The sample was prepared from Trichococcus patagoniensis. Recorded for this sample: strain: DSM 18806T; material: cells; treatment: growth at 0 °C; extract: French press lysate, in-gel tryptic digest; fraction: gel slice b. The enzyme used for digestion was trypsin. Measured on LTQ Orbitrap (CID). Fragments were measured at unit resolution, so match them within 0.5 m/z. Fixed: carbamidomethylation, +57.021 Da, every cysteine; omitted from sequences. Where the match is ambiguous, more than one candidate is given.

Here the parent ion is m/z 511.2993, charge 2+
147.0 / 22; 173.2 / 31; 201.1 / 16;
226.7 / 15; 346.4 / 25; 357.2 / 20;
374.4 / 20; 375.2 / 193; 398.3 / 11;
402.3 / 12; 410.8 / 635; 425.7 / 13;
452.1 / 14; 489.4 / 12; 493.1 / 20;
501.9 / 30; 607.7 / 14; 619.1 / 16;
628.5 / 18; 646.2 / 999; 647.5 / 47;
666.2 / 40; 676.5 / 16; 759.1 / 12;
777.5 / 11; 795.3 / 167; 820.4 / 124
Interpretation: IIETLTGFK (prob. 90%)
Modified residues: none; Elemental formula: C48H80N10O14; Theoretical neutral mass: 1020.5855 Da; Precursor error: -1.5 ppm; Intensity explained: 9%; Neutral mass: 1020.584 Da; Stretches of unproven order: T4-F8
Fragment assignments:
y(1)+	147.0
y(6)+	666.2
y(7)+	795.3